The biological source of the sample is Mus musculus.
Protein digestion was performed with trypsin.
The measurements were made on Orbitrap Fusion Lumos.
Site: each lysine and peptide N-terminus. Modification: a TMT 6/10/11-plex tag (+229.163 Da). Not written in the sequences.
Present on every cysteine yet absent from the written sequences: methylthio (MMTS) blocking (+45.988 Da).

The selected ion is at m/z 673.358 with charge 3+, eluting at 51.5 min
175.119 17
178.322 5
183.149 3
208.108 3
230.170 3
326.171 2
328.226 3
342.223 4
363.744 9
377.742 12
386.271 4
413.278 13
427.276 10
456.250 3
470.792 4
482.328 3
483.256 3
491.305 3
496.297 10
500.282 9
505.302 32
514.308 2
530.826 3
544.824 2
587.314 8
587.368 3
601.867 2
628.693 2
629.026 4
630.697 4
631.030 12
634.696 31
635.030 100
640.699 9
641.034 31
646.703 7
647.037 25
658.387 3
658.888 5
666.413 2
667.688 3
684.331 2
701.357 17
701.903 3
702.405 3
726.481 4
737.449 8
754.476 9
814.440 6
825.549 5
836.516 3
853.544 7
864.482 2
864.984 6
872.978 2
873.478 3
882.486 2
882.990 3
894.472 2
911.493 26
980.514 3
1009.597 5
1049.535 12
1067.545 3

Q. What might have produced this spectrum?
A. RIPSAVSS[Phospho]PLNSPLDR (prob. 98%)

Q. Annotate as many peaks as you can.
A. 175.119 (y(1)); 230.170 (whole tag); 326.171 (internal-PLD); 342.223 (b(4) 2+); 377.742 (b(5) 2+); 386.271 (b(1)); 427.276 (b(6) 2+); 456.250 (y(8) 2+); 470.792 (b(7) 2+); 482.328 (b(2)-NH3); 483.256 (y(4)-NH3); 500.282 (y(4)); 505.302 (b(8)-H3PO4 2+); 587.314 (y(5)); 640.699 (prec-H3PO4 3+); 666.413 (b(4)-NH3); 667.688 (prec-NH3 3+); 684.331 (y(6)-NH3); 701.357 (y(6)); 726.481 (a(5)); 737.449 (b(5)-NH3); 754.476 (b(5)); 814.440 (y(7)); 825.549 (a(6)); 836.516 (b(6)-NH3); 853.544 (b(6)); 894.472 (y(8)-NH3); 911.493 (y(8)); 980.514 (y(9)-H3PO4); 1009.597 (b(8)-H3PO4); 1067.545 (y(10)-H3PO4)

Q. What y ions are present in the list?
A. y1, y4, y5, y6, y7 and y8.